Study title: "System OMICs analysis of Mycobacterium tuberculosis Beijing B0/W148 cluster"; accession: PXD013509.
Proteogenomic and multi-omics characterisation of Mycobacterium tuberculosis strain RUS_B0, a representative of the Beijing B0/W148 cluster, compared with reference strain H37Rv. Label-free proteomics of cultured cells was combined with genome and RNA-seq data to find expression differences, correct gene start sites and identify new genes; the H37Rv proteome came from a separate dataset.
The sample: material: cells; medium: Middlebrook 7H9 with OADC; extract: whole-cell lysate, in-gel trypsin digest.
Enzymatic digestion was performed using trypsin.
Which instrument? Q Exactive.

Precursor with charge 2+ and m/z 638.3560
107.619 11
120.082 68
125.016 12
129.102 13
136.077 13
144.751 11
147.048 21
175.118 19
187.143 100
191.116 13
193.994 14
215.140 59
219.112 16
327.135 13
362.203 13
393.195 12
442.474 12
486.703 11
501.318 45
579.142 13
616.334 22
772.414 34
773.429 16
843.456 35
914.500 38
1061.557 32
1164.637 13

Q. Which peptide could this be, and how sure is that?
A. {"TLFAAGVDAAALR": "99%"}

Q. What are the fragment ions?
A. 120.082 [immonium F], 175.118 [y1], 187.143 [a2], 191.116 [internal FA-CO], 215.140 [b2], 219.112 [internal FA], 362.203 [b3], 501.318 [y5], 616.334 [y6], 772.414 [y8], 843.456 [y9], 914.500 [y10], 1061.557 [y11]

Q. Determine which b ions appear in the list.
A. b2 and b3.

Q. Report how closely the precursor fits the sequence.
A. Expected m/z 638.3564; deviation -0.7 ppm.

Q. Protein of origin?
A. Ribosome-binding ATPase YchF (engD, A0A655JD63), residues 176 to 188.